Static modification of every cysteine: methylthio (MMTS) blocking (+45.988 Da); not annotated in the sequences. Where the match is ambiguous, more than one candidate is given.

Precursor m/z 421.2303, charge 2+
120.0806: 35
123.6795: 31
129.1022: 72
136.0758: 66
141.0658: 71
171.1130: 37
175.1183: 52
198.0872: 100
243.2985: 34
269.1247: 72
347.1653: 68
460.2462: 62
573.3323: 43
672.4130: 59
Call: (+26.02)-GGGALLGDR (prob. 0.90)
Precursor mass error: +0.8 ppm; Bonds covered: 6 of 8; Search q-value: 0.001; Measured neutral mass: 840.446 Da; Order taken from the database: G1-G2, G7-D8
Identified fragments: 141.0658 = b2 | 171.1130 = int LG | 175.1183 = y1 | 198.0872 = b3 | 269.1247 = b4 | 347.1653 = y3 | 460.2462 = y4 | 573.3323 = y5

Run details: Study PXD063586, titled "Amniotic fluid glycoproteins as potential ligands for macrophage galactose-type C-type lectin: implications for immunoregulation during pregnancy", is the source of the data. The analysed material came from Homo sapiens. Recorded for this sample: material: amniotic fluid. Protease for the digest: trypsin. Measurements were performed with Orbitrap Exploris 480 as the instrument.